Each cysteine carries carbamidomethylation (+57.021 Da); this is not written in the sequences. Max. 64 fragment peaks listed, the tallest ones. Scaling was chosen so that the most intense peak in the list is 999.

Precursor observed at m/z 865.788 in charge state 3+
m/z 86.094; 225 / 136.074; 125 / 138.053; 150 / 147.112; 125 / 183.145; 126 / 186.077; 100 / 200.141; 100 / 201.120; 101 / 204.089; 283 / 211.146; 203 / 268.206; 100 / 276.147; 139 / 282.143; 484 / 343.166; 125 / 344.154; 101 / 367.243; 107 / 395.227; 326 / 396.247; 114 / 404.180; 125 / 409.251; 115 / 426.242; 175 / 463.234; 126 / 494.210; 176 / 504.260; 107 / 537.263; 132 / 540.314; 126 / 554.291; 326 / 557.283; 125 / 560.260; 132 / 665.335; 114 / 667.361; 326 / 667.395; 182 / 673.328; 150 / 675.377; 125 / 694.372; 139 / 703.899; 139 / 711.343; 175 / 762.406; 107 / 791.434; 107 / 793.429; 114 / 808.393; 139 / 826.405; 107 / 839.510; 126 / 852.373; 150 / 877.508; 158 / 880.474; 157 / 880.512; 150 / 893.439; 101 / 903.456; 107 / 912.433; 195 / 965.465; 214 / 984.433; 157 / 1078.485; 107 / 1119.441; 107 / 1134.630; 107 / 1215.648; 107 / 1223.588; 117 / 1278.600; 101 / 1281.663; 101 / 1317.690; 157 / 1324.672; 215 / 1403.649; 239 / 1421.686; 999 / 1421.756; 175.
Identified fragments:
* 147.112 = y1
* 852.373 = y6
* 965.465 = y7
* 711.343 = y12²⁺
* 282.143 = b3
* 395.227 = b4
* 1403.649 = y12-H2O
* 344.154 = int SQQ
* 554.291 = int PLSQQ
* 86.094 = imm. L/I
* 136.074 = imm. Y
Putative IDs: {"[+42.0106]-AAPLIPLSQQIPTGNSLYESYYK": "90%"}
Intensity explained: 23%
Cleavages seen: 6 of 22
Species: Homo sapiens
Order taken from the database: A1-P3, I5-I11, P12-S16, Y18-Y22

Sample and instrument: The sample under study is from Homo sapiens. Digested with trypsin. The data come from TripleTOF 5600.